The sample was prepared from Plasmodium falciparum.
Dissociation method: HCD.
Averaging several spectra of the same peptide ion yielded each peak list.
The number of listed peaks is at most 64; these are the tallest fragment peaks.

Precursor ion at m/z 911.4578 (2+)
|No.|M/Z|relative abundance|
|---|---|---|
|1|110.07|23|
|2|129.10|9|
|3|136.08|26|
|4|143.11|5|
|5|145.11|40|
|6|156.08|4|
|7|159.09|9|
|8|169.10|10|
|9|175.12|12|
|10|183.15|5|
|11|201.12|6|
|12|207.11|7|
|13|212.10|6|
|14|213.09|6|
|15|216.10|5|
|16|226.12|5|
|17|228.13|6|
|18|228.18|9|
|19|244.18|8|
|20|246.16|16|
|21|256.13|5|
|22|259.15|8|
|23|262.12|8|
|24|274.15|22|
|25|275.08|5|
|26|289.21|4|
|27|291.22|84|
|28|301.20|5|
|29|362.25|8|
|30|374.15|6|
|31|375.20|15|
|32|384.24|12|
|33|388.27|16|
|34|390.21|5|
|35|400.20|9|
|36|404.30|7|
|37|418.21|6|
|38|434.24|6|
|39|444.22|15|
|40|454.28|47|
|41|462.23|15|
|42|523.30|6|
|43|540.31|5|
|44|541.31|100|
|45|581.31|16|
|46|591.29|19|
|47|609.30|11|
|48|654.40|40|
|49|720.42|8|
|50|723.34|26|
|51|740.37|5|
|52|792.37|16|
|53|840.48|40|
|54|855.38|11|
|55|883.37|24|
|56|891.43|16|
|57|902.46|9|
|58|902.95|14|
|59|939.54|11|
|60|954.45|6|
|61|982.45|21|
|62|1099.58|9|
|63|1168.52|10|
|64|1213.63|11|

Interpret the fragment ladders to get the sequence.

The precursor at m/z 911.4578, charge 2+, has a neutral mass of 1820.901 Da.

Stepping through the y ions from the C-terminus, beginning from water plus a proton (19.018):
y1 291.22: +272.20 = K(+144.10)
y2 454.28: +163.06 = Y
y3 541.31: +87.03 = S
y4 654.40: +113.09 = L/I
y5 840.48: +186.08 = W
y6 939.54: +99.06 = V
y? 1099.58: +160.04 = a gap that could be C + G
y? 1213.63: +114.05 = N
Remainder from the last y ion to MH+: 608.28 = unidentified residues

Reading the b ions from the N-terminus, with a proton (1.007) as the start:
b1 274.15: +273.14 = E with the terminal +144.10
b2 375.20: +101.05 = T
b3 462.23: +87.03 = S
b4 609.30: +147.07 = F
b5 723.34: +114.04 = N
b? 883.37: +160.03 = a gap that could be C + G
b? 982.45: +99.08 = V
b? 1168.52: +186.07 = W

Together the steps give (itraq4)-ETSFN{160.03}VWLSYK(itraq4), with each open stretch written as its mass. Mass does not tell L from I, so L stands for either.

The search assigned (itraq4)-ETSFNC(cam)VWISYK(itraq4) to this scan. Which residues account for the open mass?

- C(cam): calculated 160.031, observed 160.03
Peptide mass: 1820.901 Da (calculated).

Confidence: near certain
Assigned peaks: 136.08 imm Y | 145.11 cleaved tag | 159.09 imm W | 201.12 int(IS) | 246.16 a1 | 262.12 int(FN) | 274.15 b1 | 275.08 int(NC(cam)) | 291.22 y1 | 374.15 int(NC(cam)V) | 375.20 b2 | 434.24 a3 | 444.22 b3-H2O | 454.28 y2 | 462.23 b3 | 523.30 y3-H2O | 541.31 y3 | 581.31 a4 | 591.29 b4-H2O | 609.30 b4 | 654.40 y4 | 723.34 b5 | 840.48 y5 | 855.38 a6 | 883.37 b6 | 902.46 parent-H2O 2+ | 902.95 parent-NH3 2+ | 939.54 y6 | 954.45 a7 | 982.45 b7 | 1099.58 y7 | 1168.52 b8 | 1213.63 y8